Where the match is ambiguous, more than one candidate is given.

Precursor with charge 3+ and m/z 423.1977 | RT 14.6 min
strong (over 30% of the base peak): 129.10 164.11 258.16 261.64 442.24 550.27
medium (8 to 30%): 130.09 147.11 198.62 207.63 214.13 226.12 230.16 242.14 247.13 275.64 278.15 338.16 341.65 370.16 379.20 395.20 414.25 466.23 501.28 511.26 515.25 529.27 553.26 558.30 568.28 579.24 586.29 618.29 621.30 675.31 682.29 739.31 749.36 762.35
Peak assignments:
147.11 → y_1
278.15 → y_2
379.20 → y_3
466.23 → y_4
682.29 → y_6
341.65 → y_6²⁺
739.31 → y_7
370.16 → y_7²⁺
258.16 → b_2
442.24 → b_4
529.27 → b_5
586.29 → b_6
129.10 → y_1-H2O
130.09 → y_1-NH3
618.29 → y_6-CH4SO
675.31 → y_7-CH4SO
338.16 → y_7-CH4SO²⁺
762.35 → y_8-CH4SO
511.26 → b_5-H2O
568.28 → b_6-H2O
230.16 → a_2
414.25 → a_4
501.28 → a_5
558.30 → a_6
Possible sequences:
- RTPSSGM[+15.9949]S[-18.0106]STMK	fair

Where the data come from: For digestion, trypsin was used. Measured on Orbitrap Exploris 480 (HCD).